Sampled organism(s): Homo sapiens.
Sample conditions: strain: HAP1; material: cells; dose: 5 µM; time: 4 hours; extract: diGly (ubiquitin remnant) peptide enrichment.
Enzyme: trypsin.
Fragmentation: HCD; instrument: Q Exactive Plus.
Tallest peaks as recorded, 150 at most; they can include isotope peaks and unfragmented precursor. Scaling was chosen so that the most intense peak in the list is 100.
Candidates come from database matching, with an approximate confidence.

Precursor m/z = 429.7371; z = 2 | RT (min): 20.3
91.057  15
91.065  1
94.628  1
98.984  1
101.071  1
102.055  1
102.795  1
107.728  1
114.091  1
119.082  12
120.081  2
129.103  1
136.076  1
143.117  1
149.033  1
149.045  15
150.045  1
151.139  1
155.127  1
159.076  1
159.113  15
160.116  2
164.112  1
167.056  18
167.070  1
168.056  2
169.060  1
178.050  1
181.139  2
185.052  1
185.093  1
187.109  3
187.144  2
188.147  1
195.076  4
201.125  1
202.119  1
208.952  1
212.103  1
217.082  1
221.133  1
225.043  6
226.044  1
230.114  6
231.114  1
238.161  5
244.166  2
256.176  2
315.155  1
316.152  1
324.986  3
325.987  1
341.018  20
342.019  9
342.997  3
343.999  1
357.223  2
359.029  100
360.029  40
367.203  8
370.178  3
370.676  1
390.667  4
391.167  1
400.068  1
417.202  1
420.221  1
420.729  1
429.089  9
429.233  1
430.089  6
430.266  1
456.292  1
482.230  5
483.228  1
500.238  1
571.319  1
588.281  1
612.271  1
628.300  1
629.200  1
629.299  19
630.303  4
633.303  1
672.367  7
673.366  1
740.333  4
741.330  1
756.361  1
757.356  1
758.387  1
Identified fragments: y1 (155.13), y2 (256.18), y3 (357.22), y4 (456.29), y5 (571.32), y6 (672.37), b2 (187.11), a2 (159.11), parent-H2O^2 (420.73), a2 13C (160.12), y6 13C (673.37)
Possible identities: {"SVTDVTTK(+8)": "80%"}